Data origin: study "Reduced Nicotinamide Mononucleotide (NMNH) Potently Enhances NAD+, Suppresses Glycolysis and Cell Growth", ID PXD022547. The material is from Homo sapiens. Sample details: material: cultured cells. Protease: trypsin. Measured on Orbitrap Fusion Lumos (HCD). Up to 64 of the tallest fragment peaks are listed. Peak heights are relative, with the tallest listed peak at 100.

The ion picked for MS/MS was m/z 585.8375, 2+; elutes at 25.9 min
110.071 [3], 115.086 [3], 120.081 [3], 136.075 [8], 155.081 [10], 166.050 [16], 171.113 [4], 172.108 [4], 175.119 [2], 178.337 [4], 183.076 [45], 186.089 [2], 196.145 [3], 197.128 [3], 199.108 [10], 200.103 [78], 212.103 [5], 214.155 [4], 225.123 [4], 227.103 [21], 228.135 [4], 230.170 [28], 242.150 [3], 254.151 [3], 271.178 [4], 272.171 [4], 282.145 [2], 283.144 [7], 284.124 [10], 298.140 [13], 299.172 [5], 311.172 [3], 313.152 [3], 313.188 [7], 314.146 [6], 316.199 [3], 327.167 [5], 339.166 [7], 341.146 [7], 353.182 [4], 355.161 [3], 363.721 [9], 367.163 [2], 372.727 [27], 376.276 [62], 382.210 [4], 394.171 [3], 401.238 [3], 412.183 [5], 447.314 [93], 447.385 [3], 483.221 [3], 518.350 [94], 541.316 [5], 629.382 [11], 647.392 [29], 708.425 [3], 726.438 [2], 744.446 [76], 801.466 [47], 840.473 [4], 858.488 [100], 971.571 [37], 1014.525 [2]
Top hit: AQLGGPEAAK[TMT6plex]
Probability: 0.99
Chemical formula: C48[13C]4H88N13[15N]O16
Backbone bonds with an ion: 8 of 9
Residues whose order the peaks leave open: A1-Q2
Annotated peaks:
  858.488 y7
  518.350 y3
  447.314 y2
  200.103 b2
  744.446 y5
  376.276 y1
  801.466 y6
  183.076 b2-NH3
  971.571 y8
  647.392 y4
  230.170 whole tag
  372.727 y5++
  227.103 internal PE
  298.140 internal PEA
  629.382 y4-H2O
  199.108 internal PE-CO
  155.081 internal GP
  284.124 internal GPE
  363.721 y5-H2O++
  313.188 b3
  341.146 internal GGPE
  541.316 y9-H2O++
  212.103 internal GGP
  299.172 internal QLG
  172.108 a2
  840.473 y7-H2O
  228.135 internal LGG
  171.113 internal LG
  353.182 b4-NH3
  214.155 internal QL-CO
  355.161 internal GPEA
  242.150 internal QL
  401.238 y6++
  726.438 y5-H2O